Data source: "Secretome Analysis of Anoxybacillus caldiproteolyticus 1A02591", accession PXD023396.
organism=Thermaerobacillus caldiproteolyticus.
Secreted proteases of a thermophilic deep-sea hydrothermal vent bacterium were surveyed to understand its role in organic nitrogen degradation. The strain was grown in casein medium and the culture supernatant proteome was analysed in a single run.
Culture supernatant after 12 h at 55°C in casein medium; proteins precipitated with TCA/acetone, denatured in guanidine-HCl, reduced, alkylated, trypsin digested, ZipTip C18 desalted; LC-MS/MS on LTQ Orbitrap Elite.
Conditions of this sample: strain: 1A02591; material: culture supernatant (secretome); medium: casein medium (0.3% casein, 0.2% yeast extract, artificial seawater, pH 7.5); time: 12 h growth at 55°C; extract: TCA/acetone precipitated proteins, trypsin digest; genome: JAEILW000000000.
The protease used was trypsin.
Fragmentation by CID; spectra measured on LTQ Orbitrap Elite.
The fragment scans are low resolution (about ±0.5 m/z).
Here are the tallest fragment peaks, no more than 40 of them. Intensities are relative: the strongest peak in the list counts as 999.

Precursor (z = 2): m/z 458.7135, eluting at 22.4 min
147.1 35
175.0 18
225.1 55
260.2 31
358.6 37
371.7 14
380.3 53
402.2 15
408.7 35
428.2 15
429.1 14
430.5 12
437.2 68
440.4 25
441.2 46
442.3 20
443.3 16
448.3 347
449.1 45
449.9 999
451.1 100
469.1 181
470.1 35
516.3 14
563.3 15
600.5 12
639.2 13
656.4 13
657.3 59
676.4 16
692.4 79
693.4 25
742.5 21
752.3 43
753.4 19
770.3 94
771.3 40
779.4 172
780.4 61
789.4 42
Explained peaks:
m/z 147.1: y1
m/z 260.2: y2
m/z 448.3: y4
m/z 692.4: y6
m/z 779.4: y7
m/z 225.1: b2
m/z 469.1: b4
m/z 657.3: b6
m/z 770.3: b7
m/z 451.1: b4-H2O
m/z 752.3: b7-H2O
m/z 441.2: a4
m/z 449.9: precursor-H2O++
m/z 449.1: y4 iso1
m/z 470.1: b4 iso1
m/z 693.4: y6 iso1
m/z 753.4: b7-H2O iso1
m/z 771.3: b7 iso1
m/z 780.4: y7 iso1
Matches:
#1 HSEDMGIK (confidence 99%)
Elemental formula: C37H61N11O14S
Monoisotopic mass: 915.4120 Da
Precursor error: +0.5 ppm
Explained intensity: 83%
Bond coverage: 5 of 7
Protein's organism: Thermaerobacillus caldiproteolyticus